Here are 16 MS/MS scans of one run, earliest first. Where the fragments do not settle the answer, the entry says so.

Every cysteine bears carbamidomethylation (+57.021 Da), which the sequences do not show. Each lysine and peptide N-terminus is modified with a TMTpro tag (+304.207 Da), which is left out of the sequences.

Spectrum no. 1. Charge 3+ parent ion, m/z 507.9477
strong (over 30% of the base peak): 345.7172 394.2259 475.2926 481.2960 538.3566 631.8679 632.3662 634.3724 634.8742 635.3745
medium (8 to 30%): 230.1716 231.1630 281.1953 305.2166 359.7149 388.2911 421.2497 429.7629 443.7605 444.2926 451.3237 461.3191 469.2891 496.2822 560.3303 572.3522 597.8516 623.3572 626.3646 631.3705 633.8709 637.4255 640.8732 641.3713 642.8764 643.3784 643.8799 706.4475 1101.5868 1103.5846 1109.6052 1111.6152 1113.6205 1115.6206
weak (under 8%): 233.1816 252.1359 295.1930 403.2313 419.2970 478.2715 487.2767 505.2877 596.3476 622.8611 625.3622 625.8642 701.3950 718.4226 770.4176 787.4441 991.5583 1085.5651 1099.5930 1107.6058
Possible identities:
#1 RQES[+79.9663]VSK (98%)
PTMs: phosphorylation on S4 | Elemental formula: C49[13C]14H111N14[15N]4O22P | Calculated mass: 1520.8209 Da | Matched intensity: 35% | Source protein: Uncharacterized protein (PF3D7_0606000, C6KSQ8) | Precursor neutral mass: 1520.821 Da | Order taken from the database: none
Marked peaks: 231.16 [b1^2], 295.19 [b2^2], 305.22 [tag ion], 359.71 [b3^2], 394.23 [b4-H3PO4^2], 443.76 [b5-H3PO4^2], 451.32 [y1], 461.32 [b1], 475.29 [p-H3PO4^3], 487.28 [b6-H3PO4^2], 538.36 [y2], 572.35 [b2-NH3], 637.43 [y3], 701.40 [b3-NH3], 706.45 [y4-H3PO4], 718.42 [b3], 787.44 [b4-H3PO4]

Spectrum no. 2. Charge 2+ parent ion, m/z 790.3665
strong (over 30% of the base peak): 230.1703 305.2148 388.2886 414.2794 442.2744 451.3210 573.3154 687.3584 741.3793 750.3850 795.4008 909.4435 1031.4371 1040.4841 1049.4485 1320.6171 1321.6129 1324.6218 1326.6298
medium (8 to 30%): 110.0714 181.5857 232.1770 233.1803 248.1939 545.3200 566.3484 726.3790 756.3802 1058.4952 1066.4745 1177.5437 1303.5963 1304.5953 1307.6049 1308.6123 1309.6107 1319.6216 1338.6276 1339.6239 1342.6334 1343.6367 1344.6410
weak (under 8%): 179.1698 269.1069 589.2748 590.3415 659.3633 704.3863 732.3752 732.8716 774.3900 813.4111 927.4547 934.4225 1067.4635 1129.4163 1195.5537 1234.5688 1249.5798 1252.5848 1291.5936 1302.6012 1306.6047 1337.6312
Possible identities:
#1 HMNS[+79.9663]CDK (99%)
PTMs: phosphorylation on S4 | Elemental formula: C49[13C]14H105N14[15N]4O22PS2 | Calculated mass: 1578.7181 Da | Matched intensity: 49% | Source protein: VPS13 domain-containing protein, putative (PF3D7_1346400, C0H5H6) | Precursor neutral mass: 1578.718 Da | Order taken from the database: none
Marked peaks: 110.07 [H immonium], 305.21 [tag ion], 414.28 [a1], 442.27 [b1], 451.32 [y1], 545.32 [a2], 566.35 [y2], 573.32 [b2], 659.36 [a3], 687.36 [b3], 726.38 [y3], 741.38 [p-H3PO4^2], 756.38 [b4-H3PO4], 795.40 [y4-H3PO4], 909.44 [y5-H3PO4], 1031.44 [b6-H3PO4], 1040.48 [y6-H3PO4], 1129.42 [b6]

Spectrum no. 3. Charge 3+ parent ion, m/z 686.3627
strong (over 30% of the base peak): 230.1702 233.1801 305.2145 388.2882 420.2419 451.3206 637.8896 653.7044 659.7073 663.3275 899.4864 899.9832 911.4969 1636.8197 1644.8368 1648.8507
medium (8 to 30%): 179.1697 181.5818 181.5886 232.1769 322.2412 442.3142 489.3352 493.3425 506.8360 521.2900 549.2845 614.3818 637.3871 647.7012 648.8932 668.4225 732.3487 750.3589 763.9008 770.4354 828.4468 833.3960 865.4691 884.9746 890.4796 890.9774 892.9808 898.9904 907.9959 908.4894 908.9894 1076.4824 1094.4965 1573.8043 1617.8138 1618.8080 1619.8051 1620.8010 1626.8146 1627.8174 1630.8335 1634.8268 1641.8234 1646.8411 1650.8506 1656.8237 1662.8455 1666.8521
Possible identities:
#1 DENST[+79.9663]NEKK (50%)
#2 DENS[+79.9663]TNEKK (50%)
The fragments leave the site open.
Source protein: Uncharacterized protein (PF3D7_1313800, C0H5B3) | Precursor neutral mass: 2056.066 Da
Marked peaks (first sequence): 305.21 [tag ion], 420.24 [b1], 442.31 [y2^2], 451.32 [y1], 506.84 [y3^2], 521.29 [a2], 549.28 [b2], 648.89 [y6-H3PO4^2], 653.70 [p-H3PO4^3], 663.33 [b3], 732.35 [b4-H2O], 750.36 [b4], 770.44 [y8-H3PO4^2], 833.40 [b5-H3PO4], 1076.48 [b7-H3PO4], 1620.80 [y8-NH3]

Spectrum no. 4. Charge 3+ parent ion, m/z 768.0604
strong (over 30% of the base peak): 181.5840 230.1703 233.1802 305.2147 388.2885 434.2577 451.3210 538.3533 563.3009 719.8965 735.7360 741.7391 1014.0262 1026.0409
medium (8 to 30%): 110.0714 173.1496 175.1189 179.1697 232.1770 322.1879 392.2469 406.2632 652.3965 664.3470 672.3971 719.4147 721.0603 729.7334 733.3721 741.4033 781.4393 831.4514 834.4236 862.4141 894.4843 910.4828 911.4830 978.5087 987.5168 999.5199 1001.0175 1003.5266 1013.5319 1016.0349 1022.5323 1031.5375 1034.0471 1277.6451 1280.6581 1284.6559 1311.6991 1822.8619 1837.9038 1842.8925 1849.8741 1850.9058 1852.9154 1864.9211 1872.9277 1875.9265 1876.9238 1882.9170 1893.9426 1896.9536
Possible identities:
#1 EETS[+79.9663]EKEENSK (98%)
PTMs: phosphorylation on S4 | Elemental formula: C75[13C]21H160N17[15N]6O38P | Calculated mass: 2301.1559 Da | Matched intensity: 27% | Source protein: Zinc finger protein, putative (PF3D7_0519600, Q8I3R4) | Precursor neutral mass: 2301.159 Da | Order taken from the database: S4-K6
Marked peaks: 305.21 [tag ion], 406.26 [a1], 434.26 [b1], 451.32 [y1], 538.35 [y2], 563.30 [b2], 652.40 [y3], 664.35 [b3], 733.37 [b4-H3PO4], 781.44 [y4], 862.41 [b5-H3PO4], 910.48 [y5], 1850.91 [y10-H2O]

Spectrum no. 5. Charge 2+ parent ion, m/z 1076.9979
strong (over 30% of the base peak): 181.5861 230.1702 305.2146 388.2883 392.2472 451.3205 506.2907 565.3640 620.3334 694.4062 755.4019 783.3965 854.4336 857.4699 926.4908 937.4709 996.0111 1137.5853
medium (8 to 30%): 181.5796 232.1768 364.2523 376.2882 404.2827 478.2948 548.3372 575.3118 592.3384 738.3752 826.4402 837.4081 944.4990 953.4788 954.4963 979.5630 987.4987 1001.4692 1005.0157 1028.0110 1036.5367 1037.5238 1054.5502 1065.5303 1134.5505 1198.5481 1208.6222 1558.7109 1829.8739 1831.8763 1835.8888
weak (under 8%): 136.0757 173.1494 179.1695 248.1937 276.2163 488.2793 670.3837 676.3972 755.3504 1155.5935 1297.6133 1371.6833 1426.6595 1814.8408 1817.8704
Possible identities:
#1 SNNYAM[+15.9949]QS[+79.9663]YENK (99%)
PTMs: oxidation on M6 and phosphorylation on S8 | Elemental formula: C76[13C]14H140N19[15N]4O33PS | Calculated mass: 2151.9793 Da | Matched intensity: 63% | Source protein: RNA-binding protein, putative (PF3D7_0603100, C6KSN1) | Precursor neutral mass: 2151.981 Da | Order taken from the database: Q7-S8
Marked peaks: 136.08 [Y immonium], 305.21 [tag ion], 364.25 [a1], 392.25 [b1], 451.32 [y1], 478.29 [a2], 488.28 [b2-H2O], 506.29 [b2], 548.34 [y2-NH3], 565.36 [y2], 592.34 [a3], 620.33 [b3], 676.40 [y3-H2O], 694.41 [y3], 755.40 [a4], 783.40 [b4], 826.44 [a5], 837.41 [b5-NH3], 854.43 [b5], 857.47 [y4], 926.49 [y5-H3PO4], 937.47 [b6-CH4SO], 1001.47 [b6], 1028.01 [p-H3PO4^2], 1054.55 [y6-H3PO4], 1065.53 [b7-CH4SO], 1198.55 [b8-H3PO4]

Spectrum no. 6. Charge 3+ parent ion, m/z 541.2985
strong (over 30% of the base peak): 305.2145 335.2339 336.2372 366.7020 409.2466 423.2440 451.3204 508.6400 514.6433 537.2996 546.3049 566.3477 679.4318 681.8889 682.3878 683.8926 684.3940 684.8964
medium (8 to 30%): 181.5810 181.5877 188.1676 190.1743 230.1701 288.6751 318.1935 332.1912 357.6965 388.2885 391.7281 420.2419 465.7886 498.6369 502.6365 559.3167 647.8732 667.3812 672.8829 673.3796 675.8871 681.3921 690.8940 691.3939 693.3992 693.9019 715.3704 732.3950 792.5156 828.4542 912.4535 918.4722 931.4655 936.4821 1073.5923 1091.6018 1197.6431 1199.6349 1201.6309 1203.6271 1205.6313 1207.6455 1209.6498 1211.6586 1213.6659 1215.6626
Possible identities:
#1 DRSS[+79.9663]LIDK (95%)
#2 DRS[+79.9663]SLIDK (5%)
The fragments leave the site open.
PTMs: phosphorylation on S4 | Elemental formula: C54[13C]14H119N14[15N]4O24P | Calculated mass: 1620.8733 Da | Matched intensity: 36% | Source protein: Uncharacterized protein (PF3D7_0308300, O77324) | Precursor neutral mass: 1620.874 Da | Order taken from the database: none
Marked peaks (first sequence): 288.68 [b2^2], 305.21 [tag ion], 332.19 [b3^2], 366.70 [b4-H3PO4^2], 420.24 [b1], 423.24 [b5-H3PO4^2], 451.32 [y1], 508.64 [p-H3PO4^3], 537.30 [b7-H3PO4^2], 559.32 [b2-NH3], 566.35 [y2], 679.43 [y3], 732.40 [b4-H3PO4], 792.52 [y4], 1073.59 [b7-H3PO4]

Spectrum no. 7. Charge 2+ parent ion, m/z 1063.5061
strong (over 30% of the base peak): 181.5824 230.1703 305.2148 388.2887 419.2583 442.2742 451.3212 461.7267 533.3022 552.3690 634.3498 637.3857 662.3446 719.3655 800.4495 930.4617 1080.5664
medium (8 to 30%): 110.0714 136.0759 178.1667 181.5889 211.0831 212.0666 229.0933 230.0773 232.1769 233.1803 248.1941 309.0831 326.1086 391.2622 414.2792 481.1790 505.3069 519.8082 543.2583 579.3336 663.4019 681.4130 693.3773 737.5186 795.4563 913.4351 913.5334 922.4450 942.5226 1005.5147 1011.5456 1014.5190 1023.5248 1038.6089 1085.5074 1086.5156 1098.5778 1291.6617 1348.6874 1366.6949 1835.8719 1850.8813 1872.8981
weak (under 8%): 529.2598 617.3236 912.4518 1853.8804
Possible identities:
#1 NNEGPNSS[+79.9663]FNETK (95%)
PTMs: phosphorylation on S8 | Elemental formula: C74[13C]14H139N20[15N]4O34P | Calculated mass: 2124.9974 Da | Matched intensity: 47% | Source protein: Erythrocyte membrane-associated antigen (PF3D7_0703500, Q8IC35) | Precursor neutral mass: 2124.998 Da | Order taken from the database: P5-N6, S7-S8
Marked peaks: 305.21 [tag ion], 391.26 [a1], 419.26 [b1], 451.32 [y1], 505.31 [a2], 533.30 [b2], 552.37 [y2], 634.35 [a3], 662.34 [b3], 663.40 [y3-H2O], 681.41 [y3], 719.37 [b4], 795.46 [y4], 912.45 [b6-H2O], 913.44 [b6-NH3], 930.46 [b6], 942.52 [y5], 1011.55 [y6-H3PO4], 1014.52 [p-H3PO4^2], 1086.52 [b8-H3PO4], 1098.58 [y7-H3PO4], 1366.69 [y10-H3PO4]

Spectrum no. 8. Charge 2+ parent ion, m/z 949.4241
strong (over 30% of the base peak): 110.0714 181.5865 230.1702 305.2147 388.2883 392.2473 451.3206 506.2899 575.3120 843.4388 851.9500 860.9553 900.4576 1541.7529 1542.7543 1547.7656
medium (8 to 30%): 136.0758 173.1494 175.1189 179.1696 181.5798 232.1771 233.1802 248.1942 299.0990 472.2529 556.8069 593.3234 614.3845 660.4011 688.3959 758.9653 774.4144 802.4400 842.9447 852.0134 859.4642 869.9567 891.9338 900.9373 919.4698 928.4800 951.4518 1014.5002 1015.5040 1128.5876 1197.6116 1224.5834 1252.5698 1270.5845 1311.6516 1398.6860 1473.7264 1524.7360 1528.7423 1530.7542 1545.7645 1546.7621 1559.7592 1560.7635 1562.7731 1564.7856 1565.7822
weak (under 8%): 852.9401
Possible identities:
#1 SNS[+79.9663]LNGS[+79.9663]CYK (98%)
PTMs: phosphorylation on S3 and phosphorylation on S7 | Elemental formula: C61[13C]14H124N16[15N]4O30P2S | Calculated mass: 1896.8339 Da | Matched intensity: 31% | Source protein: Inner membrane complex protein (PF3D7_1345600, A0A5K1K8Y1) | Precursor neutral mass: 1896.834 Da | Order taken from the database: S3-S7
Marked peaks: 136.08 [Y immonium], 305.21 [tag ion], 392.25 [b1], 451.32 [y1], 506.29 [b2], 575.31 [b3-H3PO4], 614.38 [y2], 688.40 [b4-H3PO4], 774.41 [y3], 802.44 [b5-H3PO4], 843.44 [y4-H3PO4], 859.46 [b6-H3PO4], 900.46 [y5-H3PO4], 1014.50 [y6-H3PO4], 1015.50 [y6-H3PO4 13C]

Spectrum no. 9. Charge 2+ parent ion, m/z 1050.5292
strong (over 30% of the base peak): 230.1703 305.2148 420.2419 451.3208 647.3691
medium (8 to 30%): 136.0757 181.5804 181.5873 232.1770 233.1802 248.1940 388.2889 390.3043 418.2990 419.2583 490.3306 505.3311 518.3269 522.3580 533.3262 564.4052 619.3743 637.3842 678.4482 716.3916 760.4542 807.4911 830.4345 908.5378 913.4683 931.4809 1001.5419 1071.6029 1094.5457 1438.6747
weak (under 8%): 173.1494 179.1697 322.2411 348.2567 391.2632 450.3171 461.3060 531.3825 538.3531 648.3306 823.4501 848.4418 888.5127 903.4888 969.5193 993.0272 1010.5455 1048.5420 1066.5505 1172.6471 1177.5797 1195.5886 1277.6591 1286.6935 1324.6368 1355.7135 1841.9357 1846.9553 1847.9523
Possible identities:
#1 DINS[+79.9663]NTYTENIK (95%)
#2 DINSNT[+79.9663]YTENIK (5%)
The fragments leave the site open.
PTMs: phosphorylation on S4 | Elemental formula: C75[13C]14H145N18[15N]4O33P | Calculated mass: 2099.0433 Da | Matched intensity: 57% | Source protein: Protein farnesyltransferase subunit beta (PF3D7_1147500, Q8IHP6) | Precursor neutral mass: 2099.044 Da | Order taken from the database: none
Marked peaks (first sequence): 136.08 [Y immonium], 305.21 [tag ion], 420.24 [b1], 451.32 [y1], 505.33 [a2], 533.33 [b2], 564.41 [y2], 619.37 [a3], 647.37 [b3], 678.45 [y3], 716.39 [b4-H3PO4], 807.49 [y4], 830.43 [b5-H3PO4], 908.54 [y5], 931.48 [b6-H3PO4], 1001.54 [p-H3PO4^2], 1071.60 [y6], 1094.55 [b7-H3PO4], 1172.65 [y7], 1195.59 [b8-H3PO4], 1286.69 [y8], 1324.64 [b9-H3PO4], 1355.71 [y9-H3PO4], 1438.67 [b10-H3PO4]

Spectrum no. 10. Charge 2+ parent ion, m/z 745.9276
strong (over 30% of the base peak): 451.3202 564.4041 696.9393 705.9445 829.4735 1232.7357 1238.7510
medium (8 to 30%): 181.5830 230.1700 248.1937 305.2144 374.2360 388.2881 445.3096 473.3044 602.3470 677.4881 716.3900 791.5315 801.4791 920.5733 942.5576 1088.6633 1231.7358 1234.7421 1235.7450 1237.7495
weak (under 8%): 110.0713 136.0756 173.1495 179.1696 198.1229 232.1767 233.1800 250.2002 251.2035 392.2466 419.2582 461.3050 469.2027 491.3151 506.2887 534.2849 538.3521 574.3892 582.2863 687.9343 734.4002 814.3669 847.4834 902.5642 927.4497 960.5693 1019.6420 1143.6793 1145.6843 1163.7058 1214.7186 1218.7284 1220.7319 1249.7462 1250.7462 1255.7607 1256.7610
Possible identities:
#1 S[+79.9663]VENLIK (50%)
#2 S[+79.9663]VENIIK (50%)
The sequence fits with Ile and with Leu.
Precursor neutral mass: 1489.841 Da
Marked peaks (first sequence): 305.21 [tag ion], 451.32 [y1], 473.30 [b2-H3PO4], 564.40 [y2], 602.35 [b3-H3PO4], 677.49 [y3], 696.94 [p-H3PO4^2], 716.39 [b4-H3PO4], 791.53 [y4], 814.37 [b4], 829.47 [b5-H3PO4], 902.56 [y5-H2O], 920.57 [y5], 927.45 [b5], 942.56 [b6-H3PO4], 1019.64 [y6]

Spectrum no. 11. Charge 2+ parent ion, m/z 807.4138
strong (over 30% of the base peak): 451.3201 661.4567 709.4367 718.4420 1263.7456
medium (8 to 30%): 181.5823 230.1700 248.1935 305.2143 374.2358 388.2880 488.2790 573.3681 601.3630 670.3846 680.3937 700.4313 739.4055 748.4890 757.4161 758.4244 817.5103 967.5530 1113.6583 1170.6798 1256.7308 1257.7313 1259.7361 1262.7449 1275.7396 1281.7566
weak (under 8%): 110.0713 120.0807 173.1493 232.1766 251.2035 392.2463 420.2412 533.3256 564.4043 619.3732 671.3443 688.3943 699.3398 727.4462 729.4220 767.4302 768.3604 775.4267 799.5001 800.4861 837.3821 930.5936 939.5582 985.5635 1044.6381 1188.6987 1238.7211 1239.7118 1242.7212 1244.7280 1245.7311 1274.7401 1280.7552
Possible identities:
#1 S[+79.9663]NLS[+79.9663]SPIK (65%)
#2 S[+79.9663]NLSS[+79.9663]PIK (35%)
The fragments leave the site open.
Source protein: Clathrin light chain (PF3D7_1435500, Q8ILA9) | Precursor neutral mass: 1612.813 Da
Marked peaks (first sequence): 305.21 [tag ion], 451.32 [y1], 488.28 [b2-H3PO4], 564.40 [y2], 601.36 [b3-H3PO4], 661.46 [y3], 671.34 [a3], 699.34 [b3], 748.49 [y4], 758.42 [p-H3PO4^2], 768.36 [b4-H3PO4], 817.51 [y5-H3PO4], 930.59 [y6-H3PO4], 1044.64 [y7-H3PO4]

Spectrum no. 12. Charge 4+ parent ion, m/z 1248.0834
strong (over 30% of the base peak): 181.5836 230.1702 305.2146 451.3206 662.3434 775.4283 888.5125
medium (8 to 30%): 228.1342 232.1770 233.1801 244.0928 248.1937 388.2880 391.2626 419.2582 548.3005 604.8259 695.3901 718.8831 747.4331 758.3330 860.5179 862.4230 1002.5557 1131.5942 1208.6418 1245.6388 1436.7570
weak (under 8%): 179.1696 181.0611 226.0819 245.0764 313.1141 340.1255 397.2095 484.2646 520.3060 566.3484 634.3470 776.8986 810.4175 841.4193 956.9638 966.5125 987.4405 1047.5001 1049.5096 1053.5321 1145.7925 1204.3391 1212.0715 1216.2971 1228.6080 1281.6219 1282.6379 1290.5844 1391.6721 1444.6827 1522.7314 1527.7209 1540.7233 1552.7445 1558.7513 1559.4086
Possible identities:
#1 NENLLNENNMDNINM[+15.9949]QEKS[+79.9663]ETEEDLDLERDEDK (35%)
#2 NENLLNENNM[+15.9949]DNINMQEKS[+79.9663]ETEEDLDLERDEDK (35%)
#3 NENLLNENNM[+15.9949]DNINMQEKSET[+79.9663]EEDLDLERDEDK (15%)
The fragments leave the site open.
Source protein: protein-serine/threonine phosphatase (PF3D7_1138500, Q8IHY0) | Precursor neutral mass: 4988.304 Da
Marked peaks (first sequence): 226.08 [internal EN-H2O], 228.13 [internal NL], 244.09 [internal EN], 245.08 [internal ED], 305.21 [tag ion], 391.26 [a1], 419.26 [b1], 451.32 [y1], 520.31 [a2], 548.30 [b2], 566.35 [y2], 604.83 [y7^2], 634.35 [a3], 662.34 [b3], 695.39 [y3], 718.88 [y9^2], 747.43 [a4], 775.43 [b4], 810.42 [y4], 860.52 [a5], 888.51 [b5], 966.51 [y5], 1002.56 [b6], 1131.59 [b7], 1208.64 [y7], 1228.61 [b8-NH3], 1245.64 [b8], 1436.76 [y9]

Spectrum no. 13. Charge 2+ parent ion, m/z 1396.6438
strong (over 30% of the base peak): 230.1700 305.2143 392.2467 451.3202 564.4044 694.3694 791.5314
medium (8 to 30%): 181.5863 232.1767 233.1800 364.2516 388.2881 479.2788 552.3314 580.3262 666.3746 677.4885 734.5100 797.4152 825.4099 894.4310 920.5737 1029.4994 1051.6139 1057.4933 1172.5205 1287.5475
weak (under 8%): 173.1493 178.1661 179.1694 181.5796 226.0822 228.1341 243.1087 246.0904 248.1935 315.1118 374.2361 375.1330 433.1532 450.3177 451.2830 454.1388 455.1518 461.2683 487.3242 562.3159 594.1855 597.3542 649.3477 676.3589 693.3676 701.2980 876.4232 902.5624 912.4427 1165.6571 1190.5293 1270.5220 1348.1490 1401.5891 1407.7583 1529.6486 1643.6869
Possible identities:
#1 SSTNMS[+79.9663]YDDNQNMEGGLLK (99%)
PTMs: phosphorylation on S6 | Elemental formula: C100[13C]14H185N26[15N]4O44PS2 | Calculated mass: 2791.2691 Da | Matched intensity: 76% | Source protein: Myosin E, putative (PF3D7_0613900, C6KSY1) | Precursor neutral mass: 2791.273 Da | Order taken from the database: S6-D9, N10-Q11
Marked peaks: 228.13 [internal GGL], 243.11 [internal NQ], 246.09 [internal NM], 305.21 [tag ion], 364.25 [a1], 375.13 [internal NME], 392.25 [b1], 451.28 [a2], 451.32 [y1], 461.27 [b2-H2O], 479.28 [b2], 552.33 [a3], 562.32 [b3-H2O], 564.40 [y2], 580.33 [b3], 666.37 [a4], 676.36 [b4-H2O], 677.49 [y3], 694.37 [b4], 734.51 [y4], 791.53 [y5], 797.42 [a5], 825.41 [b5], 894.43 [b6-H3PO4], 902.56 [y6-H2O], 920.57 [y6], 1051.61 [y7], 1057.49 [b7-H3PO4], 1165.66 [y8], 1172.52 [b8-H3PO4], 1287.55 [b9-H3PO4], 1401.59 [b10-H3PO4], 1407.76 [y10], 1529.65 [b11-H3PO4], 1643.69 [b12-H3PO4]

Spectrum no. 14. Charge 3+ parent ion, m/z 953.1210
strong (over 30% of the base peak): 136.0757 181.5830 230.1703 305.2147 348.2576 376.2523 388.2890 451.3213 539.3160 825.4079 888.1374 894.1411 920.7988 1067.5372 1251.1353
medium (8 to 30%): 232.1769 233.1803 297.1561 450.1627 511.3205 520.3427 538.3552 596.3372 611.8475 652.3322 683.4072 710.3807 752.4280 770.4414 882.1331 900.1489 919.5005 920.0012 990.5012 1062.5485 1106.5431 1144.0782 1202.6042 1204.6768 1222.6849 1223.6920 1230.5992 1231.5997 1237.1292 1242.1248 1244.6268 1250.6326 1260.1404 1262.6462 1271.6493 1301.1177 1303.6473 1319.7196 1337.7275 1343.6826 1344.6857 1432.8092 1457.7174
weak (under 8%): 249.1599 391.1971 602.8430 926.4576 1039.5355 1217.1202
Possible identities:
#1 AYGNDELYLNPAQRS[+79.9663]YS[+79.9663]K (70%)
#2 AYGNDELY[+79.9663]LNPAQRSYS[+79.9663]K (20%)
#3 AYGNDELY[+79.9663]LNPAQRS[+79.9663]YSK (5%)
The fragments leave the site open.
Source protein: Major facilitator superfamily-related transporter, putative (PF3D7_0614300, C6KSY4) | Precursor neutral mass: 2856.341 Da
Marked peaks (first sequence): 136.08 [Y immonium], 297.16 [internal PAQ], 305.21 [tag ion], 348.26 [a1], 376.25 [b1], 391.20 [y3^2], 450.16 [internal YGND], 451.32 [y1], 511.32 [a2], 520.34 [y2-H3PO4], 539.32 [b2], 596.34 [b3], 683.41 [y3-H3PO4], 710.38 [b4], 825.41 [b5], 1039.54 [a7], 1067.54 [b7], 1202.60 [a8], 1230.60 [b8], 1231.60 [b8 13C], 1343.68 [b9], 1457.72 [b10]

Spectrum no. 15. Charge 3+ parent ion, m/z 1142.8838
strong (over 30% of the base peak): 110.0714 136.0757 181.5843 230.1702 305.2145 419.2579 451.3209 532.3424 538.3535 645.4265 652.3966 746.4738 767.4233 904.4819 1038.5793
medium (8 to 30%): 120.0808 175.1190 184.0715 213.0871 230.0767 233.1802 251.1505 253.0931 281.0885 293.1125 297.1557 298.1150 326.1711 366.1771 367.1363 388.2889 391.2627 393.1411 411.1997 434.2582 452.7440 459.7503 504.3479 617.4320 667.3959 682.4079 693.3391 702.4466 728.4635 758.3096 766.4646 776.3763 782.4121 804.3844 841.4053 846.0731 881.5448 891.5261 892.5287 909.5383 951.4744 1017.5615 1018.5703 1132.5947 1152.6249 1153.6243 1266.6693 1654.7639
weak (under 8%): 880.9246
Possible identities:
#1 NLLTYENNS[+79.9663]NLIEDYNDIHDNSK (80%)
#2 NLLTYENNSNLIEDY[+79.9663]NDIHDNSK (20%)
The fragments leave the site open.
Source protein: Uncharacterized protein (PF3D7_1138700, Q8IHX8) | Precursor neutral mass: 3425.630 Da
Marked peaks (first sequence): 110.07 [H immonium], 136.08 [Y immonium], 230.08 [internal ND], 251.15 [internal IH], 253.09 [internal HD], 293.11 [internal YE], 305.21 [tag ion], 366.18 [internal DIH], 367.14 [internal HDN], 391.26 [a1], 393.14 [internal DYN], 419.26 [b1], 451.32 [y1], 452.74 [y5^2], 504.35 [a2], 532.34 [b2], 538.35 [y2], 617.43 [a3], 645.43 [b3], 652.40 [y3], 728.46 [b4-H2O], 746.47 [b4], 767.42 [y4], 881.54 [a5], 891.53 [b5-H2O], 904.48 [y5], 909.54 [b5], 1017.56 [y6], 1018.57 [y6 13C], 1038.58 [b6], 1132.59 [y7], 1152.62 [b7], 1153.62 [b7 13C], 1266.67 [b8]

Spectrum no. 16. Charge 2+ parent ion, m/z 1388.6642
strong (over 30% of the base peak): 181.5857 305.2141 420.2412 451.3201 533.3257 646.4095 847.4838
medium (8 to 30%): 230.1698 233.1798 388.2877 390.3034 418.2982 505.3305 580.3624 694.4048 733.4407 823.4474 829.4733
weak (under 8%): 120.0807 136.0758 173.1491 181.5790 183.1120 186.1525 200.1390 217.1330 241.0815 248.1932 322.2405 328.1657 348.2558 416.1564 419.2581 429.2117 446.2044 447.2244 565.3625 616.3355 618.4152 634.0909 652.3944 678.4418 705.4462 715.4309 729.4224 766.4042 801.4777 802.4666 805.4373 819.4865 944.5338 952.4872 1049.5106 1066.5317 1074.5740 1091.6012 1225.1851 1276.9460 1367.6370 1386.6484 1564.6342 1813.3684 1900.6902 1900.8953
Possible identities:
#1 DILSNPFT[+79.9663]TSSYNEENEK (25%)
#2 DILSNPFTTSS[+79.9663]YNEENEK (25%)
#3 DILSNPFTT[+79.9663]SSYNEENEK (25%)
#4 DILSNPFTTS[+79.9663]SYNEENEK (25%)
The fragments leave the site open.
Source protein: Uncharacterized protein (PF3D7_0822900, Q8IB63) | Precursor neutral mass: 2775.314 Da
Marked peaks (first sequence): 120.08 [F immonium], 136.08 [Y immonium], 305.21 [tag ion], 420.24 [b1], 446.20 [internal SNPF], 451.32 [y1], 505.33 [a2], 533.33 [b2], 580.36 [y2], 618.42 [a3], 646.41 [b3], 694.40 [y3], 705.45 [a4], 715.43 [b4-H2O], 733.44 [b4], 805.44 [y4-H2O], 819.49 [a5], 823.45 [y4], 829.47 [b5-H2O], 847.48 [b5], 944.53 [b6], 952.49 [y5], 1049.51 [y6-NH3], 1066.53 [y6], 1074.57 [b7-NH3], 1091.60 [b7]

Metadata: Species of origin: Plasmodium falciparum 3D7. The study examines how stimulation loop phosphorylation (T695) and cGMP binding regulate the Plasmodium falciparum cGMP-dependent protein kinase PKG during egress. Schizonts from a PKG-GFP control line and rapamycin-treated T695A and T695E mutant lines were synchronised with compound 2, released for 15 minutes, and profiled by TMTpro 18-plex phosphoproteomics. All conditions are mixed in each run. Experimental condition: strain: 3D7; material: schizonts; treatment: compound 2 for 2 h then washout for 15 min; extract: phosphopeptides (SMOAC TiO2 and Fe-NTA), high pH reversed-phase fraction; tmt mix: PKG-GFP control, pkg T695A and pkg T695E lines (rapamycin treated), 3 biological x 2 technical replicates; fraction: 4. The digestion used trypsin. Acquired on Orbitrap Eclipse with HCD.